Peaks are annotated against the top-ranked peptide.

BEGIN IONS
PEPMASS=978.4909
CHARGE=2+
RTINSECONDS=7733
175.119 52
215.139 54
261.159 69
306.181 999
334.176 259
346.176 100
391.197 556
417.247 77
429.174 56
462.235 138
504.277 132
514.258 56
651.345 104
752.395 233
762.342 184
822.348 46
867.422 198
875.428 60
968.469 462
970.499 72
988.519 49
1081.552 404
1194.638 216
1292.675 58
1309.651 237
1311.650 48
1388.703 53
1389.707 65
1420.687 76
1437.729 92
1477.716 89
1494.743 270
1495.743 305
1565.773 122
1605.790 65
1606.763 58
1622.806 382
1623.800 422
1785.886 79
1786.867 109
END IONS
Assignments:
215.139	int(LT)
306.181	a2+
334.176	b2+
391.197	b3+
417.247	y4+
462.235	b4+
504.277	y5+
651.345	y6+
752.395	y7+
762.342	b7+
867.422	y8+
875.428	b8+
968.469	y9+
970.499	b9-H2O+
988.519	b9+
1081.552	y10+
1194.638	y11+
1309.651	y12+
1420.687	y13-NH3+
1437.729	y13+
1477.716	y14-NH3+
1494.743	y14+
1495.743	y14+ 13C
1565.773	y15+
1605.790	y16-NH3+
1622.806	y16+
1623.800	y16+ 13C
1785.886	y17+
Ranked matches:
1. [Carbamidomethyl]-LYGAGQDLLTDTFSGNVK (prob. 75%)
Observed mass: 1954.967 Da

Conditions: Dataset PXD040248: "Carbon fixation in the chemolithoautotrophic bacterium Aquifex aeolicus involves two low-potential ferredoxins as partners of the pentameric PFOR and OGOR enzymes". Sample: Aquifex aeolicus. The peptides result from digestion with trypsin. Instrument = Q Exactive; fragmentation = HCD.